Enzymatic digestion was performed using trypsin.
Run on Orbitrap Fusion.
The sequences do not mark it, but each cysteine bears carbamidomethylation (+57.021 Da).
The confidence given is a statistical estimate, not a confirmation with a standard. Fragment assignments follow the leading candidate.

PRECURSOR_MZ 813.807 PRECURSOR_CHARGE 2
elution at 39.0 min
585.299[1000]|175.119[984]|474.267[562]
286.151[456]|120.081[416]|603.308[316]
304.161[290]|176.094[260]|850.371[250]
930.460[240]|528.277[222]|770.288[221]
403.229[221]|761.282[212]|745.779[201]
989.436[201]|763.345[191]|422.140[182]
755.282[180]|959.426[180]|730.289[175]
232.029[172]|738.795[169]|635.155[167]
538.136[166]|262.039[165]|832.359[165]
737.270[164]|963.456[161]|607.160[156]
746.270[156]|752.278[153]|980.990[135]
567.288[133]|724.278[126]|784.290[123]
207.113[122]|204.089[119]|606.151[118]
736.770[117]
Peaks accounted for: 585.299 is y5-H2O; 175.119 is y1; 474.267 is y4; 286.151 is y2-H2O; 120.081 is immonium F; 603.308 is y5; 304.161 is y2; 850.371 is y7; 770.288 is y12^2; 403.229 is y3; 761.282 is y12-H2O^2; 763.345 is y6; 832.359 is y7-H2O; 963.456 is y8; 207.113 is a2
Assignment: SFFDNISCEAVER, carrying an iron(III) ion in place of three protons (+52.911 Da) at an undetermined site
Posterior probability: 0.90
Precursor neutral mass: 1625.599 Da